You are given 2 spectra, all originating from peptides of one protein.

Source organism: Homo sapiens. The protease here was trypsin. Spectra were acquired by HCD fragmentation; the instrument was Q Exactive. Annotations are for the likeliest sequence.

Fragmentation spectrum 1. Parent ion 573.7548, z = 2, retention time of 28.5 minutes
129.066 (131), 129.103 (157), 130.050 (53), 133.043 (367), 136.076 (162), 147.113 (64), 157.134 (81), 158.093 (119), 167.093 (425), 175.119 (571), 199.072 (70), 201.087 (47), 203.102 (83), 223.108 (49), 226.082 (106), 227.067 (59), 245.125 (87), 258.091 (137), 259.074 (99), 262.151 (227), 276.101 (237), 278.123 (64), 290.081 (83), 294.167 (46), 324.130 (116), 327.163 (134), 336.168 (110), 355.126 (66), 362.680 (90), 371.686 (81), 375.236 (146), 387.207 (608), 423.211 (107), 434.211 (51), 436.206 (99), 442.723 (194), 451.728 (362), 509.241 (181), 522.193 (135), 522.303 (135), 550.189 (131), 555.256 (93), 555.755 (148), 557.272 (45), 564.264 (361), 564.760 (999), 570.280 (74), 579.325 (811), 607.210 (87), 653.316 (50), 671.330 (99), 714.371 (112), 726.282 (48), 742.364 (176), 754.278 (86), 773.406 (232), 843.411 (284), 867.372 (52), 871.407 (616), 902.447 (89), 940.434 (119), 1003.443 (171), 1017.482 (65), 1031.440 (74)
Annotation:
imm(C(cam))	133.043
y(2)-H2O	258.091
y(2)	276.101
b(2)	294.167
b(5)-H2O++	327.163
b(5)++	336.168
b(6)-H2O++	362.680
b(6)++	371.686
b(3)	423.211
b(7)++	436.206
b(4)	570.280
b(5)-H2O	653.316
b(5)	671.330
a(6)	714.371
b(6)	742.364
a(7)	843.411
b(7)	871.407
a(8)	1003.443
b(8)	1031.440
ID: RHEFTAEC[Carbamidomethyl]P
Estimated confidence: 99%

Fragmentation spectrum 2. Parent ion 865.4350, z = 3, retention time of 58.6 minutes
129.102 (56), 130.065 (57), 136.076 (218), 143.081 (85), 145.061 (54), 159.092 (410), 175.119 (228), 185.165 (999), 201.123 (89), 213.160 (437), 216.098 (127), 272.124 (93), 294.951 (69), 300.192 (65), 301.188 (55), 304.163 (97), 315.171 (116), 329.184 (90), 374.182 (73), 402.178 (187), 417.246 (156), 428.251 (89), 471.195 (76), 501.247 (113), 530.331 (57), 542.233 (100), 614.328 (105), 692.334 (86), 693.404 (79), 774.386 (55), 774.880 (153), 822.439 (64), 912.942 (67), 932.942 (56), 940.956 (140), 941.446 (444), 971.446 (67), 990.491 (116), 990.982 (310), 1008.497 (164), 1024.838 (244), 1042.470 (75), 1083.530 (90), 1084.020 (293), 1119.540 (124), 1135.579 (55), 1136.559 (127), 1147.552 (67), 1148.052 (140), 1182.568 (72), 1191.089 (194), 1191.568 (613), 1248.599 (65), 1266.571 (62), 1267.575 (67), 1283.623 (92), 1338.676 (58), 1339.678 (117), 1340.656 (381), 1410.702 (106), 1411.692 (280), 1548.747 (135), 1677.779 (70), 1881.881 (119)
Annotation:
imm(Y)	136.076
internal SG	145.061
imm(W)	159.092
y(1)	175.119
a(2)	185.165
internal LS	201.123
b(2)	213.160
internal SGA	216.098
b(3)	300.192
y(2)	304.163
internal LSGA	329.184
internal SGAW	402.178
y(3)	417.246
b(5)	428.251
y(4)	530.331
b(6)	614.328
y(5)	693.404
y(13)++	774.880
y(6)	822.439
y(15)++	912.942
y(16)-NH3++	932.942
y(16)++	941.446
y(8)-H2O	990.491
y(17)++	990.982
y(8)	1008.497
y(18)++	1084.020
y(19)++	1119.540
y(9)	1136.559
y(20)++	1148.052
y(21)-H2O++	1182.568
y(21)++	1191.568
y(10)	1283.623
y(11)	1340.656
y(12)	1411.692
y(13)	1548.747
y(14)	1677.779
y(16)	1881.881
ID: VLSGAWVGFEHAGFQGQ[Deamidated]Q[Deamidated]YILER
Estimated confidence: 95%

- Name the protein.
  Beta-crystallin A4 (CRYBA4, P53673).

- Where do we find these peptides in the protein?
  RHEFTAECP (26-34), VLSGAWVGFEHAGFQGQQYILER (49-71).

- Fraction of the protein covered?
  Coverage by residue: 32 of 196 (16%).